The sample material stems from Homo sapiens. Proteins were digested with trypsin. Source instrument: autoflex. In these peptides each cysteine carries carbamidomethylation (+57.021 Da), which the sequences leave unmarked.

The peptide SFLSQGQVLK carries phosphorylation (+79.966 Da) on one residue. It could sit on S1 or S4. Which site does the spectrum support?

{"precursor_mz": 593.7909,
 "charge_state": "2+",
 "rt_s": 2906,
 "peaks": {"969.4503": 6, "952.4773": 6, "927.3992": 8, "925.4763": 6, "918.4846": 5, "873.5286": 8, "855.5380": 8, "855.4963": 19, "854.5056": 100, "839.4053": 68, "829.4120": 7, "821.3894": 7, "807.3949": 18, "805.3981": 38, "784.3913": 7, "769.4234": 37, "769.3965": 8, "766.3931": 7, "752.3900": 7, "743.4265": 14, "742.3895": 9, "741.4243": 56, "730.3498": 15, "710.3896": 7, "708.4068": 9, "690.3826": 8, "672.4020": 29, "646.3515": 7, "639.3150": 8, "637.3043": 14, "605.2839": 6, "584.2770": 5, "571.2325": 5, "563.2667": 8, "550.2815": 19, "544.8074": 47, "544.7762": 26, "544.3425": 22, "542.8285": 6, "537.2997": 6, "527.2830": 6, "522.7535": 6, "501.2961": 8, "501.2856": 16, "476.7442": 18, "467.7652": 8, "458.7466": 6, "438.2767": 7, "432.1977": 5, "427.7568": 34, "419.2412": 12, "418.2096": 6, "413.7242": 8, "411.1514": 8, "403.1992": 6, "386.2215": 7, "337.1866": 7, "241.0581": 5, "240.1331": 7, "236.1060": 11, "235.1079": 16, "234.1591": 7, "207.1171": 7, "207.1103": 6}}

Site assignment: S4 (SFLS(+79.97)QGQVLK). y8(2+) at 476.7442, y9(2+) at 550.2815 and y7 at 839.4053 can be matched with the modification on S4, but not with it on S1.

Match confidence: 0.99
Interpreted peaks: 207.1103 (a2), 235.1079 (b2), 427.7568 (y8-H3PO4(2+)), 476.7442 (y8(2+)), 501.2961 (y9-H3PO4(2+)), 544.3425 (y5), 544.8074 (precursor-H3PO4(2+)), 550.2815 (y9(2+)), 672.4020 (y6), 730.3498 (b7-H3PO4), 741.4243 (y7-H3PO4), 821.3894 (y7-H2O), 829.4120 (b8-H3PO4), 839.4053 (y7), 854.5056 (y8-H3PO4), 927.3992 (b8), 952.4773 (y8)